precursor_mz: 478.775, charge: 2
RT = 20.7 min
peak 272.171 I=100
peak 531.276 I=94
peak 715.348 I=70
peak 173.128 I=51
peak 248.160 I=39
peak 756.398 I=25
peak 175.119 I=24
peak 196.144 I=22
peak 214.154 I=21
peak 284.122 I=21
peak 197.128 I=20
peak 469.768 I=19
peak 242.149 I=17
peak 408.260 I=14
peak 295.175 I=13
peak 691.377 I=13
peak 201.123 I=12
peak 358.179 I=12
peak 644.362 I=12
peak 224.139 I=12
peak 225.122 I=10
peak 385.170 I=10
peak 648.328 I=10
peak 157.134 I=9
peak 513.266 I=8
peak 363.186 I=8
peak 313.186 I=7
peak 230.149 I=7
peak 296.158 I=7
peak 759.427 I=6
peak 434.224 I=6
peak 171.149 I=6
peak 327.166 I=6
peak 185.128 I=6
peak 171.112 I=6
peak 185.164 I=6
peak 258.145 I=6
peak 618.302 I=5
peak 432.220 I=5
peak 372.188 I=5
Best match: QLALPADTK (0.99)
Modifications: none | Chemical formula: C42H73N11O14 | Calculated monoisotopic mass: 955.5338 Da | Cleavages seen: 6 of 8
What each peak is: internal-LA-CO at 157.134, internal-LA at 185.128, a2 at 214.154, b2-H2O at 224.139, b2-NH3 at 225.122, y2-H2O at 230.149, b2 at 242.149, y2 at 248.160, internal-PAD at 284.122, b3-H2O at 295.175, b3-NH3 at 296.158, b3 at 313.186, y3 at 363.186, internal-PADT at 385.170, b4-H2O at 408.260, y4 at 434.224, p-H2O++ at 469.768, y5-H2O at 513.266, y5 at 531.276, y6 at 644.362, b7-H2O at 691.377

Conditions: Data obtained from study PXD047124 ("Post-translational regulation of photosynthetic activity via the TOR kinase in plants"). Sample source (organism): Nicotiana benthamiana. Recorded for this sample: material: leaf; treatment: biotin labelling; time: 2 h; extract: streptavidin enrichment of biotinylated proteins. Protease for the digest: trypsin. Instrument: Q Exactive; fragmentation: HCD.